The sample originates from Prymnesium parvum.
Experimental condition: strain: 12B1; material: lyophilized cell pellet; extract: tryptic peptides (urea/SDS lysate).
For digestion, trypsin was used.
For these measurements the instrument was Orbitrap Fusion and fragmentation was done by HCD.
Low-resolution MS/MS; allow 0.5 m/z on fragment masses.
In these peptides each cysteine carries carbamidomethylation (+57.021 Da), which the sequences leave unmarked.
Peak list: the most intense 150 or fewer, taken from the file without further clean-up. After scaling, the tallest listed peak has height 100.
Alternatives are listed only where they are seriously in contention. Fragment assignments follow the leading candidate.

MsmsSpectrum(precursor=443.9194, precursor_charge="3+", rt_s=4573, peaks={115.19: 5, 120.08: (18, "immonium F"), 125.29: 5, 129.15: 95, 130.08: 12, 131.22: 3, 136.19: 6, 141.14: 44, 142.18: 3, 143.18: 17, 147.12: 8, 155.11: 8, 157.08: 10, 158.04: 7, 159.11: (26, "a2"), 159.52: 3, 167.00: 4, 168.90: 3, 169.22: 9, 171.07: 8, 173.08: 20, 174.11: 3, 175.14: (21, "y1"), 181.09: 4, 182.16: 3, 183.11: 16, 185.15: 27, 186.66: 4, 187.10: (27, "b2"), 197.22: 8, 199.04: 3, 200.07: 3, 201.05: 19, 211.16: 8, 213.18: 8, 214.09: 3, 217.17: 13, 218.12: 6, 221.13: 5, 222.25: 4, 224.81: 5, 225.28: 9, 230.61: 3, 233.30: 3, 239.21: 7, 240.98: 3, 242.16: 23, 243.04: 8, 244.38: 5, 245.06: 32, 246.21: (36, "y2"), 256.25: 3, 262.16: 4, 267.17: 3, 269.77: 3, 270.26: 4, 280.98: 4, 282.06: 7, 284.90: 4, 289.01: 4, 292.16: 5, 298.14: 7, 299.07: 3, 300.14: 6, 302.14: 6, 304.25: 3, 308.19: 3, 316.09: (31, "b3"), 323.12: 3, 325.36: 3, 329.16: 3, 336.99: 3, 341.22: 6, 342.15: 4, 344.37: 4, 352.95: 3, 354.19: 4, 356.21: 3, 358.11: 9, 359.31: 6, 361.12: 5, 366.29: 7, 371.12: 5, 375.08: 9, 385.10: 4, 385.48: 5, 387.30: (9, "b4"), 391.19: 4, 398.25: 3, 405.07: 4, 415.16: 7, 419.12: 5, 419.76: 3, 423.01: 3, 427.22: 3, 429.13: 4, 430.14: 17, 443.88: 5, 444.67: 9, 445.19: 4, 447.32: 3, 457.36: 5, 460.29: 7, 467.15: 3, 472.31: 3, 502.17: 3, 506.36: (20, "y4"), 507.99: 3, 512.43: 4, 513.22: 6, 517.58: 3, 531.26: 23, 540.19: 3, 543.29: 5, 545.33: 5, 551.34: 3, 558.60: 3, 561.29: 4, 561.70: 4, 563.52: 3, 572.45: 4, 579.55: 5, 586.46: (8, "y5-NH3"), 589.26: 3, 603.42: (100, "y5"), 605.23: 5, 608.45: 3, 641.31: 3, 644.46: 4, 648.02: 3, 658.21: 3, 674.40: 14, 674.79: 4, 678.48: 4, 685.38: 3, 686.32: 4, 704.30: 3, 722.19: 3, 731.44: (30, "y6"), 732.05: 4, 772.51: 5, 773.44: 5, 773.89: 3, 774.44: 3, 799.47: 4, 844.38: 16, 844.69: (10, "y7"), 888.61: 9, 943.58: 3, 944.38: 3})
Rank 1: ADEAVLKPFLAR - firm, 99%
Mods: none | Formula: C61H100N16O17 | Precursor error: -6.7 ppm | Explained intensity: 26% | Backbone bonds with an ion: 9 of 11 | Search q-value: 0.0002 | From protein: Alpha-type protein kinase domain-containing protein (AB1Y20_007576, A0AB34IWG2) | Location: 606-617 | Order taken from the database: A1-D2, F9-L10